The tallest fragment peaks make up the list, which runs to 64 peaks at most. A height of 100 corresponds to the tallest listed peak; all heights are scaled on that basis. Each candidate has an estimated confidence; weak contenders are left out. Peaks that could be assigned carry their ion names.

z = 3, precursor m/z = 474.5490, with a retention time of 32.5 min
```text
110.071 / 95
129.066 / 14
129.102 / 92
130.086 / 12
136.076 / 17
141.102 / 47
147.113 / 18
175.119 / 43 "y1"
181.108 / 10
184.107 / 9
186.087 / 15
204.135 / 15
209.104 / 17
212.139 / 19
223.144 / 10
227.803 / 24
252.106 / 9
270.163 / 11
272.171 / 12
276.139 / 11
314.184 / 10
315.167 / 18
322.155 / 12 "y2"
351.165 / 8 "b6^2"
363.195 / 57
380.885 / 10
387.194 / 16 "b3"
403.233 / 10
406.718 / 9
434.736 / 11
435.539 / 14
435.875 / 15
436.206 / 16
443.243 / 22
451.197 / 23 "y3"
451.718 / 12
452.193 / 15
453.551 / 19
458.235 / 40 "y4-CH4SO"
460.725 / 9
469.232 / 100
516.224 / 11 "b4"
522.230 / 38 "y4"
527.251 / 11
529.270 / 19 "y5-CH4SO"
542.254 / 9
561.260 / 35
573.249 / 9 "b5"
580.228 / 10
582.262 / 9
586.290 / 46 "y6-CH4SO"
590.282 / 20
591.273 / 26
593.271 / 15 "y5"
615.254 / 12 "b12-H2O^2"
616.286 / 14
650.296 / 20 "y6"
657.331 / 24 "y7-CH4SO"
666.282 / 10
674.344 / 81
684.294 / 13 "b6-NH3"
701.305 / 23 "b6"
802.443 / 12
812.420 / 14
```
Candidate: KEEEGQAGAAEM(+15.99)R
Confidence: 99%
Chemical formula: C55H92N18O24S; Error: -0.1 ppm; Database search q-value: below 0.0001; Taxon: Mus musculus; Neutral mass: 1420.625 Da

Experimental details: The sample analysed here came from Mus musculus. Protease used: trypsin. The measurements used Orbitrap Exploris 480 as the mass spectrometer and HCD for fragmentation.